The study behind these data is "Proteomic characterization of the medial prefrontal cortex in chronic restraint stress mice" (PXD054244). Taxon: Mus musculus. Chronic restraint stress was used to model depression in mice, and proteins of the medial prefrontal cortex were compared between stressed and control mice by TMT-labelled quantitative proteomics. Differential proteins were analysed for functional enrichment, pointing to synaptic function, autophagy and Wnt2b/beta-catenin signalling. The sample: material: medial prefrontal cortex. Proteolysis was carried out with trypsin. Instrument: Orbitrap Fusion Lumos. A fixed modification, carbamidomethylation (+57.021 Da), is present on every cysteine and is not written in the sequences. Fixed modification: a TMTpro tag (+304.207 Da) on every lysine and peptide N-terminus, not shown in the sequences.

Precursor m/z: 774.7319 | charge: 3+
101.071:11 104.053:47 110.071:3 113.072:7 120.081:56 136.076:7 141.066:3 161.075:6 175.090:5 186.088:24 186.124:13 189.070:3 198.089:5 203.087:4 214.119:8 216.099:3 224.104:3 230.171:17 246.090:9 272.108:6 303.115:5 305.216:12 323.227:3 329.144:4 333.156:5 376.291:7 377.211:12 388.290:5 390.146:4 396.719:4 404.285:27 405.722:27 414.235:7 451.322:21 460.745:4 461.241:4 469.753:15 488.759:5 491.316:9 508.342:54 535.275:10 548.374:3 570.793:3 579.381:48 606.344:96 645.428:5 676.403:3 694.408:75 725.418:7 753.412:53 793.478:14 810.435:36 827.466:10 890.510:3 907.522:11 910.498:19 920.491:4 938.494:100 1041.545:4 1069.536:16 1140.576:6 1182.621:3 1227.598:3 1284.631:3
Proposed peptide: VSDFGQMASGMNVDAGK
Match probability: 99%
Also possible: none
Modified residues: only the fixed ones; Explained intensity: 83%; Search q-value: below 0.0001; From protein: Microtubule-associated protein 2 (Map2, P20357); Protein positions: 1056-1072; Taxon: Mus musculus; Order taken from the database: none
Assigned peaks: {"immonium Q": 101.071, "immonium M": 104.053, "immonium F": 120.081, "internal GM-CO": 161.075, "internal MA-CO": 175.090, "internal GQ": 186.088, "internal NV-CO": 186.124, "internal GM": 189.070, "internal ASG-H2O": 198.089, "internal MA": 203.087, "internal NV": 214.119, "internal ASG": 216.099, "internal MN": 246.090, "internal GMN": 303.115, "intact tag": 305.216, "internal FGQ": 333.156, "a(1)": 376.291, "internal SGMN": 390.146, "b(1)": 404.285, "y(1)": 451.322, "b(2)": 491.316, "y(2)": 508.342, "y(3)": 579.381, "b(3)": 606.344, "y(4)-H2O": 676.403, "y(4)": 694.408, "a(4)": 725.418, "b(4)": 753.412, "y(5)": 793.478, "b(5)": 810.435, "y(6)": 907.522, "a(6)": 910.498, "b(6)-H2O": 920.491, "b(6)": 938.494, "a(7)": 1041.545, "b(7)": 1069.536, "b(8)": 1140.576, "y(9)": 1182.621, "b(9)": 1227.598, "b(10)": 1284.631}